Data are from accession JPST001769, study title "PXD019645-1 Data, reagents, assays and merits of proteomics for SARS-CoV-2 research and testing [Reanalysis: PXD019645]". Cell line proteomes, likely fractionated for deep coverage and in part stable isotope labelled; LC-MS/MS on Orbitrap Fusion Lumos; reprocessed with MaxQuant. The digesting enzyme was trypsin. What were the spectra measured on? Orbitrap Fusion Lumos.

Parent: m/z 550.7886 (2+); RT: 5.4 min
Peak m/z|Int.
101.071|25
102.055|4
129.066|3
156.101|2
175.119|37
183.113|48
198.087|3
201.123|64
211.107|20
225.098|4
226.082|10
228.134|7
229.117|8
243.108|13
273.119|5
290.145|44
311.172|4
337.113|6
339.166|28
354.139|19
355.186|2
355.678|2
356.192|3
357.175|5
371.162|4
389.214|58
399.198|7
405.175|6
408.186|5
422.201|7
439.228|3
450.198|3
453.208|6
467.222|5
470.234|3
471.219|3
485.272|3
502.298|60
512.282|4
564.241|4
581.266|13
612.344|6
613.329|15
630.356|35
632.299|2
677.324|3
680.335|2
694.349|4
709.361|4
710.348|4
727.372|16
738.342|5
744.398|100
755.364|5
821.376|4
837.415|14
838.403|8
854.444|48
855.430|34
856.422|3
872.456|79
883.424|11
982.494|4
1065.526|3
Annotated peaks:
  175.12 y1
  290.15 y2
  389.21 y3
  502.30 y4
  630.36 y5
  744.40 y6
  872.46 y7
  229.12 b2
  357.18 b3
  471.22 b4
  273.12 y2-NH3
  485.27 y4-NH3
  612.34 y5-H2O
  613.33 y5-NH3
  727.37 y6-NH3
  854.44 y7-H2O
  855.43 y7-NH3
  211.11 b2-H2O
  339.17 b3-H2O
  453.21 b4-H2O
  581.27 b5-H2O
  694.35 b6-H2O
  102.06 a1
  201.12 a2
  228.13 int(VQ)
  243.11 int(QN)
  356.19 int(NQL)
  470.23 int(VQNQ)
  101.07 imm(Q)
Proposed sequence: EVQNQLVDR, 0.99
Modified residues: none | Elemental formula: C45H77N15O17 | Matched intensity: 77% | Backbone bonds with an ion: 7 of 8 | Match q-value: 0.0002 | Order not shown by the fragments: E1-V2